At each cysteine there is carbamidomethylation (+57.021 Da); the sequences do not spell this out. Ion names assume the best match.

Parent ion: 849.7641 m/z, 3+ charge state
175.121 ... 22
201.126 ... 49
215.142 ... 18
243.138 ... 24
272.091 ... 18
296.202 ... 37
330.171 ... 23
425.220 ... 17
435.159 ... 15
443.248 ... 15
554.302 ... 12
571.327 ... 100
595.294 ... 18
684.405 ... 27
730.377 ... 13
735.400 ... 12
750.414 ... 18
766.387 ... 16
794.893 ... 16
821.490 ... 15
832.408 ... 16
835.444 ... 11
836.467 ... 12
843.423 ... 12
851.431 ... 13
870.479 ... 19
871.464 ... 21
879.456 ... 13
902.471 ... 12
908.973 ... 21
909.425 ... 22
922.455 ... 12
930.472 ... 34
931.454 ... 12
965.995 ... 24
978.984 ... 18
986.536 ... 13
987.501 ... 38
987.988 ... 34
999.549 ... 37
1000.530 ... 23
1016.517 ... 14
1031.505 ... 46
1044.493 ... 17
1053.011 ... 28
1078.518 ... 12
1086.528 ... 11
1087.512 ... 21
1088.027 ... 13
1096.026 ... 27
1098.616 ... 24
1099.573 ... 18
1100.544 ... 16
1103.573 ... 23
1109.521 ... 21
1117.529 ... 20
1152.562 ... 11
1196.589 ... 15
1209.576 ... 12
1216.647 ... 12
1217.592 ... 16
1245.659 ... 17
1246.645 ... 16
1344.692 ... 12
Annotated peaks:
- 175.121: y_1 +R
- 595.294: y_4 +QYE
- 766.387: y_5 +K(+43.01)
- 879.456: y_6 +L
- 1016.517: y_7 +H
- 1103.573: y_8 +S
- 1216.647: y_9 +L
- 1344.692: y_10 +Q
- 730.377: y_11^2 +D
- 794.893: y_12^2 +E
- 851.431: y_13^2 +L
- 930.472: y_15^2 +GT
- 987.501: y_16^2 +N
- 1053.011: y_17^2 +M
- 1117.529: y_18^2 +E
- 1217.592: y_20^2 +SI
- 201.126: b_2 +IS
- 443.248: b_4 +IE
- 1086.528: y_8-17
- 978.984: y_16-17^2
- 1044.493: y_17-17^2
- 296.202: b_3-18
Ranked matches:
1) ISIEMNGTLEDQLSHLK(+43.01)QYER (confidence 90%)
Calculated monoisotopic mass: 2546.2435 Da
Protein's organism: Homo sapiens
Residues the ladder does not order: G7-T8, Q18-E20

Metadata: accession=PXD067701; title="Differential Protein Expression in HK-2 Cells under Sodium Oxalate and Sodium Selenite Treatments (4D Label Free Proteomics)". The sample was obtained from Homo sapiens. The sample: strain: HK-2; material: cells. Protein cleavage by trypsin. Fragmentation: HCD; instrument: Q Exactive.